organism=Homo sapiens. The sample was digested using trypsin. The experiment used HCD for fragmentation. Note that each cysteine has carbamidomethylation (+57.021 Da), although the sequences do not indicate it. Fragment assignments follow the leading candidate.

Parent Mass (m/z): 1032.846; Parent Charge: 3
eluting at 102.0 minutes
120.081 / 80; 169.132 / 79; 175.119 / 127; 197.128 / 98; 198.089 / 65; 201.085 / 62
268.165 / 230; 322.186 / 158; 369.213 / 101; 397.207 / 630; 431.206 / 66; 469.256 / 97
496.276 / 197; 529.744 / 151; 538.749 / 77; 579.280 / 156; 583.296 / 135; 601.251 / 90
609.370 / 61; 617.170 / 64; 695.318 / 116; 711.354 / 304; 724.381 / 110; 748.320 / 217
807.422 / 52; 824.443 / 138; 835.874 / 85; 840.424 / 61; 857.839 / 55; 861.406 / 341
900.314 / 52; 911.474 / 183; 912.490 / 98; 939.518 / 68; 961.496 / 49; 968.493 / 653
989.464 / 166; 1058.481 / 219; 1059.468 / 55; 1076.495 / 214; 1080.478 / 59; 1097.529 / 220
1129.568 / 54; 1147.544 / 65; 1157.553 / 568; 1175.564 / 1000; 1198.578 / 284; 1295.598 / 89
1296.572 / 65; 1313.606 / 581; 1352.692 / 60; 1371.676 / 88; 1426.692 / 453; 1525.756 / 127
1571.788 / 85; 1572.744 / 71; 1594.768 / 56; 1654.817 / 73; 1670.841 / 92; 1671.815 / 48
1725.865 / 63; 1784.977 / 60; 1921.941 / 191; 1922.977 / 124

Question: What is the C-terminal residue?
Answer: R, arginine.

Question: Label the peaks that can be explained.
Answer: 175.12 [y1 +R], 322.19 [y2 +F], 469.26 [y3 +F], 583.30 [y4 +N], 711.35 [y5 +Q], 824.44 [y6 +I], 911.47 [y7 +S], 968.49 [y8 +G], 1097.53 [y9 +E], 1198.58 [y10 +T], 1313.61 [y11 +D], 1426.69 [y12 +L], 1525.76 [y13 +V], 1654.82 [y14 +E], 1725.87 [y15 +A], 1921.94 [y17 +PV], 961.50 [y17++], 601.25 [b5], 748.32 [b6 +F], 861.41 [b7 +I], 431.21 [b7++], 989.46 [b8 +Q], 1076.50 [b9 +S], 538.75 [b9++], 1175.56 [b10 +V], 1371.68 [b12 +PV], 1571.79 [b14 +AE], 1670.84 [b15 +V], 807.42 [y6-NH3], 1295.60 [y11-H2O], 1296.57 [y11-NH3], 1058.48 [b9-H2O], 1059.47 [b9-NH3], 529.74 [b9-H2O++], 1157.55 [b10-H2O], 579.28 [b10-H2O++], 169.13 [internal VP-CO], 197.13 [internal VP], 201.09 [internal AE], 268.17 [internal PVA], 397.21 [internal PVAE], 496.28 [internal PVAEV], 120.08 [immonium F]

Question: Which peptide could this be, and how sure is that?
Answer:
1) HGFMQFIQSVPVAEVLDTEGSIQNFFR (confidence 99%)

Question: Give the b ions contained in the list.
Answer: b5, b6, b7, b8, b9, b10, b12, b14 and b15.

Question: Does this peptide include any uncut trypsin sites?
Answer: It has none.

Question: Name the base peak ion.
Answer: That's b10 at m/z 1175.564, in other words the first 10 residues (HGFMQFIQSV), charge 1+.